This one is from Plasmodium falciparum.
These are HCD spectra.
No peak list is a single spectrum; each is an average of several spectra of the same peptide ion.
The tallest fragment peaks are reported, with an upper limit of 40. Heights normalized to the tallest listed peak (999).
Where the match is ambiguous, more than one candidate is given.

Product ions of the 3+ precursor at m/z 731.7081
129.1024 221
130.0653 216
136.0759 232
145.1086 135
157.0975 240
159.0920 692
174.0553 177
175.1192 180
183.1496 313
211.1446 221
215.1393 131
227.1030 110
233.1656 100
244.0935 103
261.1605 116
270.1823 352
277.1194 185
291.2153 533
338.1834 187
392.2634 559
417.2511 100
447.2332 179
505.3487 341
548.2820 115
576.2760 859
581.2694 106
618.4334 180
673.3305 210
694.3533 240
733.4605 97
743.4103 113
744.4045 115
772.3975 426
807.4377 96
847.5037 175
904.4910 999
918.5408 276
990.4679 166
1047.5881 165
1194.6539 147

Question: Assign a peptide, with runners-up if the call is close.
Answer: [+144.1021]-TSNEPVW[+15.9949]W[+15.9949]LPIINEYR
Chance of being right: 0.99
Runners-up: none

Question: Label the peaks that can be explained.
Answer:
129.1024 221 unknown
130.0653 216 unknown
136.0759 232 Y immonium
145.1086 135 cleaved tag
157.0975 240 unknown
159.0920 692 W immonium
174.0553 177 unknown
175.1192 180 y1+
183.1496 313 internal LP-CO
211.1446 221 internal LP
215.1393 131 unknown
227.1030 110 internal EP
233.1656 100 unknown
244.0935 103 internal NE
261.1605 116 unknown
270.1823 352 unknown
277.1194 185 unknown
291.2153 533 unknown
338.1834 187 y2+
392.2634 559 unknown
417.2511 100 unknown
447.2332 179 b3+
505.3487 341 unknown
548.2820 115 a4+
576.2760 859 b4+
581.2694 106 y4+
618.4334 180 unknown
673.3305 210 b5+
694.3533 240 y5+
733.4605 97 unknown
743.4103 113 unknown
744.4045 115 a6+
772.3975 426 b6+
807.4377 96 y6+
847.5037 175 unknown
904.4910 999 y7+
918.5408 276 unknown
990.4679 166 unknown
1047.5881 165 unknown
1194.6539 147 unknown

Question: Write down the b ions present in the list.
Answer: b3, b4, b5 and b6.